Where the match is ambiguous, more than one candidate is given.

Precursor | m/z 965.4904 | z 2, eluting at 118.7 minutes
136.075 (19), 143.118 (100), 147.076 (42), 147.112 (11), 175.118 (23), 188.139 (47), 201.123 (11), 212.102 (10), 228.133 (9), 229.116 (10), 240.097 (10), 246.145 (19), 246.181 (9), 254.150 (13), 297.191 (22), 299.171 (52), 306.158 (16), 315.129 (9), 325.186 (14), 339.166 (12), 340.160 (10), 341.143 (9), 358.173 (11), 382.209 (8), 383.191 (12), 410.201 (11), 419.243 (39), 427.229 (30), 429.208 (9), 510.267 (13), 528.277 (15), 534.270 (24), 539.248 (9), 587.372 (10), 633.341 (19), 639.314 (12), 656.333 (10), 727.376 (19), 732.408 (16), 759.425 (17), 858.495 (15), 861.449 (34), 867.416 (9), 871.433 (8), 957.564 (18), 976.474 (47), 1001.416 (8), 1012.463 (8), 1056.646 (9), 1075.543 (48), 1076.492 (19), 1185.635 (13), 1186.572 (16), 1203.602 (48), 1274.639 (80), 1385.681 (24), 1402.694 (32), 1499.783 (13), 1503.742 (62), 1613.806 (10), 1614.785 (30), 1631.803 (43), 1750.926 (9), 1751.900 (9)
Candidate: (cam)-LQQTQAQVDEVVDIMR (tentative, 45%)
Annotation:
175.118 y(1)
306.158 y(2)
419.243 y(3)
534.270 y(4)
633.341 y(5)
732.408 y(6)
861.449 y(7)
976.474 y(8)
1075.543 y(9)
1203.602 y(10)
1274.639 y(11)
1402.694 y(12)
1503.742 y(13)
1631.803 y(14)
299.171 b(2)
427.229 b(3)
528.277 b(4)
656.333 b(5)
727.376 b(6)
1186.572 y(10)-NH3
1385.681 y(12)-NH3
1613.806 y(14)-H2O
1614.785 y(14)-NH3
871.433 y(15)-H2O(2+)
410.201 b(3)-NH3
510.267 b(4)-H2O
639.314 b(5)-NH3
143.118 a(1)
201.123 internal-EV-CO
228.133 internal-QV
229.116 internal-EV
340.160 internal-QQT-H2O
358.173 internal-QQT
429.208 internal-QTQA

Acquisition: Species: Mus musculus. Experimental condition: genotype: wild type. The enzyme used for digestion was trypsin. Acquisition details: instrument Q Exactive Plus, fragmentation HCD.